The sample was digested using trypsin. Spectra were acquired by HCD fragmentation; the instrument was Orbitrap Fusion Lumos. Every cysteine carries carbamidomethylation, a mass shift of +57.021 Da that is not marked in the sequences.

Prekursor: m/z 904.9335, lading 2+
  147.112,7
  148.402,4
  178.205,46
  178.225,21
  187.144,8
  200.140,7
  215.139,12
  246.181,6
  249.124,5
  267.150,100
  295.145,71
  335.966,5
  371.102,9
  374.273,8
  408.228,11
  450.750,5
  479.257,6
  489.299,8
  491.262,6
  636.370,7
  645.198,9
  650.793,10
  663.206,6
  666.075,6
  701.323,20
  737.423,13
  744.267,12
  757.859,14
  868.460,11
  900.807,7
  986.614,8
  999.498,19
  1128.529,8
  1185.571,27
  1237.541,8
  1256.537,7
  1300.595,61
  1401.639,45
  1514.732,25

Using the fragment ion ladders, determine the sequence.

For the precursor at m/z 904.9335 in charge state 2+, the neutral mass is 1807.852 Da.

Reading from the C-terminal end, the y series starts at water plus a proton (19.018):
y1 147.112: +128.094 = K
y2 246.181: +99.069 = V
y3 374.273: +128.092 = K
y4 489.299: +115.026 = D
y5 636.370: +147.071 = F
y6 737.423: +101.053 = T
y7 868.460: +131.037 = M
y8 999.498: +131.038 = M
y9 1128.529: +129.031 = E
y11 1300.595: +172.066 = a gap consistent with A + T, or D + G
y12 1401.639: +101.044 = T
y13 1514.732: +113.093 = L/I
From the final y ion to the whole peptide (MH+): 294.13 = a mass that would fit F + F

Beginning at a proton (1.007), read the b ions from the N-terminus:
b2 295.145: +294.138 = a mass that would fit F + F
b3 408.228: +113.083 = L/I

Result: {294.138}LT{172.066}EMMTFDKVK, incomplete where a mass is shown. I and L are not distinguished.

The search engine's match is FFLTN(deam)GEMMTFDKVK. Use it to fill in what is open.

FF weighs 294.137, for the gap of 294.138.
N(deam)G weighs 172.048, for the gap of 172.066.
Peptide mass: 1807.852 Da (calculated).

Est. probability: 99%
Fragment assignments: 267.150 a2, 295.145 b2, 1300.595 y11, 1401.639 y12, 1185.571 y10, 1514.732 y13, 701.323 y12^2+, 999.498 y8, 757.859 y13^2+, 737.423 y6, 215.139 int LT, 408.228 b3, 868.460 y7, 650.793 y11^2+, 187.144 int LT-28, 1128.529 y9, 374.273 y3, 489.299 y4, 147.112 y1, 636.370 y5, 246.181 y2, 491.262 b4-18, 249.124 int TF